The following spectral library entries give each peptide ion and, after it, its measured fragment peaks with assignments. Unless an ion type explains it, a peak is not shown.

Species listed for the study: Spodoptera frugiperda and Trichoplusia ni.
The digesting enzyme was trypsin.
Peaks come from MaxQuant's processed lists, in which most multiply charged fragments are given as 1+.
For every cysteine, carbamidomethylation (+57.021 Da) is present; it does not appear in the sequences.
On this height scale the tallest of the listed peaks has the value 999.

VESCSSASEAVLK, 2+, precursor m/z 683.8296
129.102	106	y1-H2O
130.086	83	y1-NH3
133.043	155	immonium C(cam)
147.113	185	y1
201.123	999	a2
229.118	716	b2
260.197	264	y2
288.119	91	ASE internal
298.139	62	b3-H2O
316.150	115	b3
359.265	123	y3
387.188	54	SEAV internal
430.302	173	y4
559.345	61	y5
646.378	197	y6
717.414	177	y7
804.446	257	y8
873.467	57	y9-H2O
891.477	439	y9
1051.507	132	y10
1138.540	322	y11
Confidence: very strong

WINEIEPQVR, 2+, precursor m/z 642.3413
158.093	32	y1-NH3
159.092	480	immonium W
175.119	220	y1
216.098	54	NE-CO internal
226.083	48	NE-H2O internal
226.119	104	PQ internal
228.134	34	IN internal
244.093	124	NE internal
272.176	999	a2
300.172	114	b2
325.187	56	PQV internal
357.177	87	INE internal
397.186	41	b3-NH3
414.214	50	b3
482.272	172	y4-NH3
499.299	666	y4
526.230	31	b4-NH3
543.256	25	b4
610.332	39	y5-H2O
628.342	218	y5
741.425	267	y6
852.459	45	y7-H2O
870.468	148	y7
967.486	110	y8-NH3
984.511	735	y8
1097.595	115	y9
Confidence: very strong

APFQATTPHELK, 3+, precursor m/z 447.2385
110.072	665	immonium H
120.081	999	immonium F
129.102	535	y1-H2O
130.086	296	y1-NH3
141.102	369	a2
147.113	438	y1
169.097	239	b2
260.197	244	y2
364.162	125	PHE internal
371.231	118	y3-H2O
373.187	147	PFQ internal
389.241	71	y3
444.223	109	b4
477.245	79	PHEL internal
503.769	91	y9-H2O(2+)
526.299	90	y4
605.341	154	y5-H2O
623.352	616	y5
724.399	102	y6
825.450	96	y7
896.483	173	y8
1268.667	73	y11
Confidence: very strong

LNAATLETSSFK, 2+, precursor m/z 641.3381
120.081	336	immonium F
129.102	939	y1-H2O
130.086	528	y1-NH3
147.113	999	y1
200.139	155	a2
211.108	162	b2-NH3
228.134	453	b2
299.172	223	b3
569.296	150	y5
698.329	200	y6
811.418	158	y7
912.465	185	y8
983.502	127	y9
Confidence: very strong

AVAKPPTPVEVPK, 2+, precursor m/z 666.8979
129.102	999	y1-H2O
130.086	40	y1-NH3
143.118	150	a2
147.113	108	y1
171.113	202	b2
226.155	81	y2-H2O
242.150	54	b3
244.166	391	y2
278.150	21	PPT-H2O internal
296.161	86	PPT internal
326.171	151	PVE internal
343.234	46	y3
425.240	118	y8-NH3(2+)
467.297	31	b5
472.277	18	y4
492.282	63	PPTPV internal
524.271	17	PTPVE internal
621.325	212	PPTPVE internal
848.486	24	y8-H2O
866.497	87	y8
963.551	749	y9
990.564	44	b10
Confidence: very strong